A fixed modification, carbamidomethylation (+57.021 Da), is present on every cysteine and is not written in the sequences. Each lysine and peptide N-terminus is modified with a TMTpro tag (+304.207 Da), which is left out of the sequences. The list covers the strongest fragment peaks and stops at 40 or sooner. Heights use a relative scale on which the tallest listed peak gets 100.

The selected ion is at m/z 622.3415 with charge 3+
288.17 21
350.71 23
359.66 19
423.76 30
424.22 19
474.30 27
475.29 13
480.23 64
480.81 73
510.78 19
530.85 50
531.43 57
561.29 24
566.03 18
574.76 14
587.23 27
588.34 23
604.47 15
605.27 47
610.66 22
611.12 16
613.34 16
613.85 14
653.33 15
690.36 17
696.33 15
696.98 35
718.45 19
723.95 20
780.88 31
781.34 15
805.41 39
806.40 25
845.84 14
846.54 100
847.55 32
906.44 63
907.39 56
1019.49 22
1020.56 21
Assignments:
288.17 y2
423.76 b6^2
474.30 y3
480.23 b7^2
530.85 b8^2
561.29 y4
574.76 y9^2
605.27 b4
653.33 b10^2
690.36 y5
696.33 b11^2
718.45 b5
805.41 y6
806.40 y6 isotope
845.84 b13^2
846.54 b6
847.55 b6 isotope
906.44 y7
1019.49 y8
Match: GVGSLQITDESWLR
How sure: confident
Molecular formula: C76[13C]7H134N20[15N]2O26
Bond coverage: 10 of 13
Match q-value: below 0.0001
Protein match: 5'-3' exonuclease (KY5_1422, A0A291Q3U6)
Protein positions: 160-173
Species: Streptomyces formicae

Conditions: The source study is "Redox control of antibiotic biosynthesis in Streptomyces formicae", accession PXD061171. The biological material was derived from Streptomyces formicae. Protein digestion was performed with trypsin. The spectra come from Orbitrap Eclipse, and fragmentation was by CID. Low-resolution MS/MS; allow 0.5 m/z on fragment masses.